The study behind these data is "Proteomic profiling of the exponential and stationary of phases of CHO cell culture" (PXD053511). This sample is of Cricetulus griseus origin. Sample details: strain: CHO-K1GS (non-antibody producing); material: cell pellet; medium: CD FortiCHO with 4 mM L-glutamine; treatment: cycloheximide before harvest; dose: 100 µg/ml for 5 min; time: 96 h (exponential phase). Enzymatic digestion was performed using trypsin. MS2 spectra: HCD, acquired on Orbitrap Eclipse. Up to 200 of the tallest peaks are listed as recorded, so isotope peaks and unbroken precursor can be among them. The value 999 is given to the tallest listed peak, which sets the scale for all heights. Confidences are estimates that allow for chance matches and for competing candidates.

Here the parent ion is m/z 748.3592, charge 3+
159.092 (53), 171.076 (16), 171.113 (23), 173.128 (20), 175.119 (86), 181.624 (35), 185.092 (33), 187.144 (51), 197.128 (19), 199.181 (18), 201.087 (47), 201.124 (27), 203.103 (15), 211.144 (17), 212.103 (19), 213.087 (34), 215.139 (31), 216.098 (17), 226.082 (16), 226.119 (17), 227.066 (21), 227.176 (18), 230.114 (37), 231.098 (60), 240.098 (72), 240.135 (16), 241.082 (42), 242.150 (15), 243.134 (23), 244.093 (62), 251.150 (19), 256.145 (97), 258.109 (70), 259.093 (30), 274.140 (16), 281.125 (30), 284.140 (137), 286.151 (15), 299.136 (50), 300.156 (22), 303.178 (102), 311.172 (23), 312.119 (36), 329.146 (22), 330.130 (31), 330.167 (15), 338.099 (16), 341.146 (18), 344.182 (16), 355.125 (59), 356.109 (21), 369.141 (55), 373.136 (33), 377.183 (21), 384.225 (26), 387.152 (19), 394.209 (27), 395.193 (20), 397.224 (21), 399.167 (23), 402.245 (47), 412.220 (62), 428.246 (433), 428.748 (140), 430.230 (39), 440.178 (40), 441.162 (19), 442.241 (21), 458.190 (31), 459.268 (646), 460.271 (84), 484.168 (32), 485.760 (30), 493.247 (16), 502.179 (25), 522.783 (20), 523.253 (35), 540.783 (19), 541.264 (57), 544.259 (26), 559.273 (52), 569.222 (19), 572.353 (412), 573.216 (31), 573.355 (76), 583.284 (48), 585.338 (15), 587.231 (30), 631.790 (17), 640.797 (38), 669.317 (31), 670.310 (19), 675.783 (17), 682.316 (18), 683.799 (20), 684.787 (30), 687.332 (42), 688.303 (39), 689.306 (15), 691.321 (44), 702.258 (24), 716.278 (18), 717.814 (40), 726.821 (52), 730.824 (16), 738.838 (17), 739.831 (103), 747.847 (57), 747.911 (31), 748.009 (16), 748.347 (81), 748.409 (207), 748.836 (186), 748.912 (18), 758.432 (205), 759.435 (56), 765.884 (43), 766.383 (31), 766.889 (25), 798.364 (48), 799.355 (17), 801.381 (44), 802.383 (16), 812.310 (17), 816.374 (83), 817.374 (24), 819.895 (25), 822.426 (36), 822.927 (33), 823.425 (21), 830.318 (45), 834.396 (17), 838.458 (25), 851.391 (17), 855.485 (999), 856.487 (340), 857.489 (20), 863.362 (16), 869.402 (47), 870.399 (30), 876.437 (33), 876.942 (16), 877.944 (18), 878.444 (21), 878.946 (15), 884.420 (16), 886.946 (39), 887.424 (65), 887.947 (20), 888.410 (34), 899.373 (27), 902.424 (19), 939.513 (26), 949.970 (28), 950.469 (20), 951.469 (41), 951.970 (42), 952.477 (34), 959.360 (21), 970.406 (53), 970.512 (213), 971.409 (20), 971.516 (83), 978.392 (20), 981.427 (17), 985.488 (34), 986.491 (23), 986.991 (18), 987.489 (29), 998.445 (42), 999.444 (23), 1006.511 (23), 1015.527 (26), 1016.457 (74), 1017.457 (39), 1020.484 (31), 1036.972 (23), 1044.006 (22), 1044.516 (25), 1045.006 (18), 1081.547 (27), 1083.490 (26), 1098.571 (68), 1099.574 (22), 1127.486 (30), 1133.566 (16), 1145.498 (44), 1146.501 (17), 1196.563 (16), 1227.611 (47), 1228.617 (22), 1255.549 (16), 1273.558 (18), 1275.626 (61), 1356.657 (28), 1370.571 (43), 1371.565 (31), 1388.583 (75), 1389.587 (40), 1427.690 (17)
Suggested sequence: GATSLEQEAEEQDPWLGVQR
Estimated probability: 0.99
Calculated mass: 2242.0502 Da
Precursor error: +2.5 ppm
Explained intensity: 66%
Backbone bonds with an ion: 16 of 19
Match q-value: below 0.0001
Observed mass: 2242.056 Da
Stretches of unproven order: G1-T3, S4-L5
Peaks accounted for: 175.119 -> y1 | 303.178 -> y2 | 402.245 -> y3 | 459.268 -> y4 | 572.353 -> y5 | 758.432 -> y6 | 855.485 -> y7 | 428.246 -> y7^2+ | 970.512 -> y8 | 485.760 -> y8^2+ | 1098.571 -> y9 | 1227.611 -> y10 | 1356.657 -> y11 | 1427.690 -> y12 | 230.114 -> b3 | 430.230 -> b5 | 559.273 -> b6 | 687.332 -> b7 | 816.374 -> b8 | 1016.457 -> b10 | 1145.498 -> b11 | 1273.558 -> b12 | 1388.583 -> b13 | 286.151 -> y2-NH3 | 442.241 -> y4-NH3 | 838.458 -> y7-NH3 | 1081.547 -> y9-NH3 | 540.783 -> y9-H2O^2+ | 212.103 -> b3-H2O | 299.136 -> b4-H2O | 412.220 -> b5-H2O | 541.264 -> b6-H2O | 669.317 -> b7-H2O | 670.310 -> b7-NH3 | 798.364 -> b8-H2O | 799.355 -> b8-NH3 | 869.402 -> b9-H2O | 998.445 -> b10-H2O | 1127.486 -> b11-H2O | 1255.549 -> b12-H2O | 1370.571 -> b13-H2O | 171.113 -> internal-LG | 173.128 -> internal-SL-CO | 185.092 -> internal-DP-CO | 201.087 -> internal-EA | 201.124 -> internal-SL | 213.087 -> internal-DP | 215.139 -> internal-LE-CO | 216.098 -> internal-QD-CO | 231.098 -> internal-EE-CO | 240.098 -> internal-EQ-H2O | 241.082 -> internal-EE-H2O | 243.134 -> internal-LE | 244.093 -> internal-QD | 256.145 -> internal-PW-CO | 258.109 -> internal-EQ | 259.093 -> internal-EE | 284.140 -> internal-PW | 312.119 -> internal-EAE-H2O | 329.146 -> internal-QEA | 330.130 -> internal-EAE | 330.167 -> internal-SLE | 341.146 -> internal-QDP | 355.125 -> internal-EQD-H2O | 369.141 -> internal-EQE-H2O | 373.136 -> internal-EQD | 387.152 -> internal-EQE | 397.224 -> internal-PWL | 399.167 -> internal-DPW | 458.190 -> internal-EQEA | 502.179 -> internal-EEQD | 159.092 -> imm W | 428.748 -> y7^2+ 13C | 460.271 -> y4 13C | 573.355 -> y5 13C | 759.435 -> y6 13C | 817.374 -> b8 13C | 856.487 -> y7 13C | 857.489 -> y7 13C2 | 870.399 -> b9-H2O 13C | 971.516 -> y8 13C | 999.444 -> b10-H2O 13C | 1017.457 -> b10 13C | 1099.574 -> y9 13C | 1146.501 -> b11 13C | 1228.617 -> y10 13C | 1371.565 -> b13-H2O 13C | 1389.587 -> b13 13C